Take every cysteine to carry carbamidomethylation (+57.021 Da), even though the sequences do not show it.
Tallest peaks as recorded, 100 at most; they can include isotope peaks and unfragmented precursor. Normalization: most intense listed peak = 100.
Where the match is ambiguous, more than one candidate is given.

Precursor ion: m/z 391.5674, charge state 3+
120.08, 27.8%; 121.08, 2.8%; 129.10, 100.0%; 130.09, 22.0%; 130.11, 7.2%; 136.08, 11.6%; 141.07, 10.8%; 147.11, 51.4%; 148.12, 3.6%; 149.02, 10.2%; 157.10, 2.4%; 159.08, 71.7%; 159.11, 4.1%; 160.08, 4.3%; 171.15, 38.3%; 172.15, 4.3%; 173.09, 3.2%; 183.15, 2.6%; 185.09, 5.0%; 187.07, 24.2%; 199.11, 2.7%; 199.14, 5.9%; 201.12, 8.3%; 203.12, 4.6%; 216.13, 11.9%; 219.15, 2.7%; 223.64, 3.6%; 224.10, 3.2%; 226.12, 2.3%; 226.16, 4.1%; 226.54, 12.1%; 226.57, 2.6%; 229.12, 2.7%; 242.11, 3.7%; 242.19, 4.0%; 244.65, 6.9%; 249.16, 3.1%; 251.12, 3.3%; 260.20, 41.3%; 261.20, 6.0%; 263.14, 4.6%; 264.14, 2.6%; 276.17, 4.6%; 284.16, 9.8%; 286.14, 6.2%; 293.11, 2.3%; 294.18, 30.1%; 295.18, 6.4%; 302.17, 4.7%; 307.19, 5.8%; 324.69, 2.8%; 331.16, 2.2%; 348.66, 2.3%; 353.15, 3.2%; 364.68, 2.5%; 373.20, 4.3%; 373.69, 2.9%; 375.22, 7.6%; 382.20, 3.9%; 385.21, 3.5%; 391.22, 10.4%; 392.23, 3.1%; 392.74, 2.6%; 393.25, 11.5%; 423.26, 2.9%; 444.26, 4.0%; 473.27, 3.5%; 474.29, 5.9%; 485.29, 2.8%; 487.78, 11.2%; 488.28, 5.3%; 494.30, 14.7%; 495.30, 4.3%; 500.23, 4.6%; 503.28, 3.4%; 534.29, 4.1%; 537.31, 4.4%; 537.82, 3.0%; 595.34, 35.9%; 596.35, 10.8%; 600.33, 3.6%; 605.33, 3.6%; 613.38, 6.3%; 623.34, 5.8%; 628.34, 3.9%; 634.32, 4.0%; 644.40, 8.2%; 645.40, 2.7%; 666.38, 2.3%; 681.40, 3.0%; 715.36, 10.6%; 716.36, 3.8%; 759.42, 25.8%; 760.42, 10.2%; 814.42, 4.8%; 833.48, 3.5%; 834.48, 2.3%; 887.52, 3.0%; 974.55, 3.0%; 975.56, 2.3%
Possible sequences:
1. VVSKDGLVDIK | very strong, 99%
Calculated monoisotopic mass: 1171.6812 Da; Bonds covered: 9 of 10; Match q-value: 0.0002; Source protein: Methyl-accepting chemotaxis protein (Ferpe_0367, H9UAG4); Protein's organism: Fervidobacterium pennivorans; Residues whose order the peaks leave open: G6-L7
Assigned peaks:
y1-H2O	129.10
y1	147.11
y2	260.20
a2	171.15
y7	759.42
y1-NH3	130.09
y9^2+	487.78
y7 M+1	760.42
y6	644.40
y3	375.22
y1-H2O M+1	130.11
internal DGL	286.14
y2 M+1	261.20
y4	474.29
b2	199.14
y9^2+ M+1	488.28
y10^2+	537.31
a2 M+1	172.15
y8^2+	444.26
y2-H2O	242.19
y1 M+1	148.12
internal DGLV	385.21
y8	887.52
y9	974.55
y10^2+ M+1	537.82
y6 M+1	645.40
y9 M+1	975.56
internal SKD	331.16

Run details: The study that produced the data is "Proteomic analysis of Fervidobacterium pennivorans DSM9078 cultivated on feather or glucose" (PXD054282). Sample: Fervidobacterium pennivorans DSM 9078. Recorded for this sample: strain: DSM 9078; genome: CP003260. The digestion used trypsin. Note that the instrument was Orbitrap Exploris 480.